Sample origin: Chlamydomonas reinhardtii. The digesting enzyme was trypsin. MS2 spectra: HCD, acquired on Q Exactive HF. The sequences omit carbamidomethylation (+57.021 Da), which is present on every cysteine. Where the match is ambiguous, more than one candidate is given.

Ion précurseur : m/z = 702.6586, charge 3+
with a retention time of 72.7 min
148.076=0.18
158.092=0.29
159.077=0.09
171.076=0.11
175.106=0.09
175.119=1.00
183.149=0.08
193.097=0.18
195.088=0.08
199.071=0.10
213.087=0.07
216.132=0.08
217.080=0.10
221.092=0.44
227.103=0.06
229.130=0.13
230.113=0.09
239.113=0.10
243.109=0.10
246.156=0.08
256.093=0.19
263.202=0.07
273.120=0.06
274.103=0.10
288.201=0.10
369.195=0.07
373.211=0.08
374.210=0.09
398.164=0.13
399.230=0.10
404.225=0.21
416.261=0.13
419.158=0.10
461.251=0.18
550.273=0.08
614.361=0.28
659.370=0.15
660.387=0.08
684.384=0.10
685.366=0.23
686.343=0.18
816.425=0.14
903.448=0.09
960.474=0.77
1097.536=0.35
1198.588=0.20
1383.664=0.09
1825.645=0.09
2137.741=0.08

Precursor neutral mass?
That works out to 2104.954 Da: (m/z − 1.00728) × 3.

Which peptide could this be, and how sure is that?
1. YGTDGTQNATHGSDSPISAAR (0.99)

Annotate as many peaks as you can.
y1 175.119, y10 960.474, b2 221.092, y11 1097.536, y1-NH3 158.092, y6 614.361, y4 404.225, y12 1198.588, int(GTD-H2O) 256.093, a2 193.097, y8 816.425, y2-NH3 229.130, int(TH) 239.113, int(TD-H2O) 199.071, int(TD) 217.080, b4-H2O 419.158, int(QN) 243.109, int(GTD) 274.103, y14 1383.664, int(GT) 159.077, y9 903.448, int(TQ) 230.113, y2 246.156, int(HG) 195.088

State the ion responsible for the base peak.
m/z 175.119 is labelled y1, which refers to the last residue (R), charge 1+.

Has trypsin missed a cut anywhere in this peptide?
No missed cleavages.

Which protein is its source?
Nucleoside diphosphate kinase 6 (CHLRE_16g654300v5, Q69B19), residues 111 to 131.